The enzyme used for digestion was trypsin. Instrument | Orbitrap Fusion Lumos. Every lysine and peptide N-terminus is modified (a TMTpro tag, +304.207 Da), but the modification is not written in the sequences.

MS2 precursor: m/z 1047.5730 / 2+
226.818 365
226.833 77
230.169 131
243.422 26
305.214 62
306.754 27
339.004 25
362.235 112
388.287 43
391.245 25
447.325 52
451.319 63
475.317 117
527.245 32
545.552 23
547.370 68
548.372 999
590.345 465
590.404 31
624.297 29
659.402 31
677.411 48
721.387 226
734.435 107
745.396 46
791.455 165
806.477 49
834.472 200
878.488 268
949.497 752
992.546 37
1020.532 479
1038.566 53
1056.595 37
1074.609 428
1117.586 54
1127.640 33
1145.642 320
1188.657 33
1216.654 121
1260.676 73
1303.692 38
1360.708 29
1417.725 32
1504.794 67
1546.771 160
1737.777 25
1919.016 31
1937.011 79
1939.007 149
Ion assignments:
y(1)	451.319
y(2)	548.372
y(3)	677.411
y(4)	734.435
y(5)	791.455
y(6)	878.488
y(8)	1074.609
y(9)	1145.642
y(10)	1260.676
y(12)	1504.794
b(1)	362.235
b(2)	475.317
b(3)	590.345
b(4)	721.387
b(5)	834.472
b(6)	949.497
b(7)	1020.532
b(8)	1117.586
b(9)	1216.654
b(10)	1303.692
b(11)	1360.708
b(12)	1417.725
b(13)	1546.771
y(3)-H2O	659.402
y(8)-H2O	1056.595
y(9)-H2O	1127.640
a(2)	447.325
a(5)	806.477
a(9)	1188.657
prec-H2O(2+)	1038.566
int(PVSGGE)	527.245
whole tag	305.214
Rank 1: GIDMLDAPVSGGEPK - 99%
Mods: only the fixed ones
Chemical formula: C79[13C]14H154N18[15N]4O29S
Calculated mass: 2093.1324 Da
Intensity explained: 82%
Order taken from the database: none